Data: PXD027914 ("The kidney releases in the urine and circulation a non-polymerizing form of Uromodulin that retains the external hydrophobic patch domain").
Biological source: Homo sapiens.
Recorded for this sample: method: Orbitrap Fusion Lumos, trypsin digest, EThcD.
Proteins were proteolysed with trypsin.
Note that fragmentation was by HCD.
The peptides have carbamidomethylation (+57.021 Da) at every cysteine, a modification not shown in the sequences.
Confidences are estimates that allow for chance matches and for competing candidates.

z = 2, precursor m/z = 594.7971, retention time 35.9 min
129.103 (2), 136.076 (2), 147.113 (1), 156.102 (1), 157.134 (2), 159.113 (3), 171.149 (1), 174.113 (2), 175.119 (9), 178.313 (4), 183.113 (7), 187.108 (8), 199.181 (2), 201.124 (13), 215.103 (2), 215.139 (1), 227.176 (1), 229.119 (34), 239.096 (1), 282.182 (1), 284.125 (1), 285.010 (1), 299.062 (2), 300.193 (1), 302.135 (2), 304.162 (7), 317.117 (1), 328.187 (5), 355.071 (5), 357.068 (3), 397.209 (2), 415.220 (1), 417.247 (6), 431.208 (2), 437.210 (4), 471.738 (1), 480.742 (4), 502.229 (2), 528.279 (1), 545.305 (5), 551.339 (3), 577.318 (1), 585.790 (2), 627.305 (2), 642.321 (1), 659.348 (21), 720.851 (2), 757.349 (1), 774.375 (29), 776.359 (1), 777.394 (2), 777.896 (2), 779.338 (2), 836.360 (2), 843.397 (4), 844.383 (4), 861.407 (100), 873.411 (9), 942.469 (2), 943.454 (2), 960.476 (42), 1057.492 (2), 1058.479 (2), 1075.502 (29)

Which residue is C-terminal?
That is arginine (R).

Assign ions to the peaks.
y1 +R (175.12); y2 +E (304.16); y3 +L (417.25); y4 +Q (545.31); y5 +N (659.35); y6 +D (774.38); y7 +S (861.41); y7(2+) (431.21); y8 +V (960.48); y8(2+) (480.74); y9 +D (1075.50); b2 +LD (229.12); b3 +V (328.19); b4 +S (415.22); y4-NH3 (528.28); y5-NH3 (642.32); y6-NH3 (757.35); y7-H2O (843.40); y7-NH3 (844.38); y8-H2O (942.47); y8-NH3 (943.45); y8-H2O(2+) (471.74); y9-H2O (1057.49); y9-NH3 (1058.48); b4-H2O (397.21); a2 (201.12); a3 (300.19); prec-H2O(2+) (585.79); internal VS-CO (159.11); internal VS (187.11); internal DV (215.10); internal DVS-H2O (284.13); internal DVS (302.14)

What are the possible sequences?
{"LDVSDNQLER": "99%"}

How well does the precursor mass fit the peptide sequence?
Calculated m/z: 594.7964; error: +1.2 ppm.